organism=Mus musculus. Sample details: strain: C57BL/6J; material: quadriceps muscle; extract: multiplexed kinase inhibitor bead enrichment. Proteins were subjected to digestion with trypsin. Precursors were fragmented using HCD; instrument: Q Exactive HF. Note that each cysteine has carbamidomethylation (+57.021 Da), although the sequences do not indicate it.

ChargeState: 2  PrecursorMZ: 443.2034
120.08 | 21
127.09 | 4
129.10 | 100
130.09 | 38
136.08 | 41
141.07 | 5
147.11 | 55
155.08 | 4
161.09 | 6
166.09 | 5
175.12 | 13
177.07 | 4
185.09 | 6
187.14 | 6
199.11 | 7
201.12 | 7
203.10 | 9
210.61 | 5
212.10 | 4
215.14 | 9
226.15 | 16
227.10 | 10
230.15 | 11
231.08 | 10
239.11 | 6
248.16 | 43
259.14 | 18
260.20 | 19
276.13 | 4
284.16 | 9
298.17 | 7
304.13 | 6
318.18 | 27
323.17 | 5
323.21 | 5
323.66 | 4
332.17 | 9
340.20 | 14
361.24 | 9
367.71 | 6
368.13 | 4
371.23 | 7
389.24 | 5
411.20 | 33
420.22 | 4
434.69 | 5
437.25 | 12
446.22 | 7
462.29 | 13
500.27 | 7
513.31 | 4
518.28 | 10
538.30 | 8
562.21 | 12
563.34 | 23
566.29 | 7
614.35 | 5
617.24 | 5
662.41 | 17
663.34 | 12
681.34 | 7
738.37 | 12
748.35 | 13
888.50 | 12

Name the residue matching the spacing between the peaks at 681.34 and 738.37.
gap=57.03; residue=glycine (G); residue mass=57.02

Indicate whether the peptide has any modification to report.
Yes, the peptide has oxidation on M1.

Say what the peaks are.
y1 +K 147.11, y2 +L 260.20, y3 +E 389.24, y4 +E 518.28, y5 +Y 681.34, y6 +G 738.37, b3 +M(ox)GY 368.13, y1-H2O 129.10, y1-NH3 130.09, y3-H2O 371.23, y4-H2O 500.27, b2-CH4SO 141.07, b3-CH4SO 304.13, b5-CH4SO 562.21, a2 177.07, parent-CH4SO++ 411.20, parent-NH3++ 434.69, imm Y 136.08

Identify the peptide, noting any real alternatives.
M(ox)GYEELK [0.99]

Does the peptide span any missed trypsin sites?
There are none.